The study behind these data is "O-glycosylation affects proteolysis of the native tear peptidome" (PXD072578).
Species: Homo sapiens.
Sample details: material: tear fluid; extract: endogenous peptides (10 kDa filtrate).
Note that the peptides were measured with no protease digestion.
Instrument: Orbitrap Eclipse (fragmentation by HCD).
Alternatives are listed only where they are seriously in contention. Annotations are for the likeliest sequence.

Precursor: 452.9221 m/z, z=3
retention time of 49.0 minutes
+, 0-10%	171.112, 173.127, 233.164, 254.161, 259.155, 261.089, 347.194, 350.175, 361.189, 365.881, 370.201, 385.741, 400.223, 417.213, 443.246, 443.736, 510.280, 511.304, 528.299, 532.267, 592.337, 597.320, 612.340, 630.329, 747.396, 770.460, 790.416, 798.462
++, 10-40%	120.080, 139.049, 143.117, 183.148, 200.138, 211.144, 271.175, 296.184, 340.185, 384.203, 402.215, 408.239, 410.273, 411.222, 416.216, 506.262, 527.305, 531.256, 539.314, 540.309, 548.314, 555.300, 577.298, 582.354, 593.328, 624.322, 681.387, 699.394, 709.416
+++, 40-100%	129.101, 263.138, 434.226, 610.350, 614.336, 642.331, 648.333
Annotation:
y4	506.262
y5 +A	577.298
y6 +A	648.333
y7 +V	747.396
b2 +KA	200.138
b4 +PL	410.273
b5 +E	539.314
b6 +A	610.350
b7 +V	709.416
y6-H2O	630.329
b6-H2O	592.337
b6-NH3	593.328
a6	582.354
int. AAK	271.175
int. PLE	340.185
int. AAKM	402.215
int. APLE	411.222
Peptide call: KAPLEAVAAKMEV
Confidence in the match: secure, 99%
PTMs: none
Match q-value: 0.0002
Protein's organism: Homo sapiens
Precursor neutral mass: 1355.744 Da
Residues whose order the peaks leave open: K1-A2, P3-L4, K10-V13